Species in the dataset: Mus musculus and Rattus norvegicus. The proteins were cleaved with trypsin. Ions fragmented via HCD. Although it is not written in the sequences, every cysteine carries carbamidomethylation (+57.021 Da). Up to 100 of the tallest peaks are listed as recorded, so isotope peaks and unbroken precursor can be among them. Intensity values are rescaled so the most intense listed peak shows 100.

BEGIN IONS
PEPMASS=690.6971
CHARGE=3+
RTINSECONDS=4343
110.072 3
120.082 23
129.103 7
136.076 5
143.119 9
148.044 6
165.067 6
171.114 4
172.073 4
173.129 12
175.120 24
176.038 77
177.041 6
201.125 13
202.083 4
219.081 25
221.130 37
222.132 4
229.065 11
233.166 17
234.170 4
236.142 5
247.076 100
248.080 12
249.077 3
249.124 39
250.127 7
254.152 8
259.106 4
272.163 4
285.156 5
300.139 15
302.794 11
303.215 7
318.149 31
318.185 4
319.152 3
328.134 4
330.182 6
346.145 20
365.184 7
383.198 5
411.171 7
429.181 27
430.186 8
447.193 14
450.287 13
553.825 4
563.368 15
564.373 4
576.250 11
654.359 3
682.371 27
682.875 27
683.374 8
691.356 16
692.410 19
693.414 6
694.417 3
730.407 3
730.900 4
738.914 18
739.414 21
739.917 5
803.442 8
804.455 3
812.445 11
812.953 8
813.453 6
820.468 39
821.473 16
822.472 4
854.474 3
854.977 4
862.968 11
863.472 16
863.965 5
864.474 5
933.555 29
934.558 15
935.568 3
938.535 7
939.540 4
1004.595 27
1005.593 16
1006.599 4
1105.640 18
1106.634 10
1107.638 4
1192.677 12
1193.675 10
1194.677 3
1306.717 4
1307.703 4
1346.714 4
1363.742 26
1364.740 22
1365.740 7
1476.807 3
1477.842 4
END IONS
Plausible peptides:
- [+27.9949]-M[+15.9949]AVTFIGNSTAIQELFKR: 90%
Mods: formylation on the N-terminus and oxidation on M1
Formula: C92H148N24O28S
Monoisotopic mass: 2069.0616 Da
Error: +3.8 ppm
Intensity explained: 86%
Order taken from the database: none
Fragment assignments: 120.082 is F immonium, 143.119 is internal AV-CO, 148.044 is a1, 171.114 is internal AV, 172.073 is internal GN, 173.129 is internal VT-CO, 175.120 is y1, 176.038 is b1, 177.041 is b1 M+1, 201.125 is internal VT, 202.083 is internal NS, 219.081 is a2, 221.130 is internal TF-CO, 222.132 is internal TF-CO M+1, 229.065 is b2-H2O, 247.076 is b2, 248.080 is b2 M+1, 249.124 is internal TF, 250.127 is internal TF M+1, 254.152 is internal AVT-H2O, 259.106 is internal GNS, 272.163 is internal AVT, 285.156 is internal IGN, 303.215 is y2, 318.149 is a3, 319.152 is a3 M+1, 328.134 is b3-H2O, 346.145 is b3, 429.181 is b4-H2O, 430.186 is b4-H2O M+1, 447.193 is b4, 450.287 is y3, 563.368 is y4, 564.373 is y4 M+1, 576.250 is b5-H2O, 682.371 is y12^2, 682.875 is y12^2 M+1, 683.374 is y12^2 M+2, 692.410 is y5, 693.414 is y5 M+1, 694.417 is y5 M+2, 730.407 is y13-NH3^2, 738.914 is y13^2, 739.414 is y13^2 M+1, 739.917 is y13^2 M+2, 803.442 is y6-NH3, 812.445 is y14^2, 812.953 is y14^2 M+1, 813.453 is y14^2 M+2, 820.468 is y6, 821.473 is y6 M+1, 822.472 is y6 M+2, 862.968 is y15^2, 863.472 is y15^2 M+1, 933.555 is y7, 934.558 is y7 M+1, 935.568 is y7 M+2, 1004.595 is y8, 1005.593 is y8 M+1, 1006.599 is y8 M+2, 1105.640 is y9, 1106.634 is y9 M+1, 1107.638 is y9 M+2, 1192.677 is y10, 1193.675 is y10 M+1, 1194.677 is y10 M+2, 1306.717 is y11, 1346.714 is y12-NH3, 1363.742 is y12, 1364.740 is y12 M+1, 1365.740 is y12 M+2, 1476.807 is y13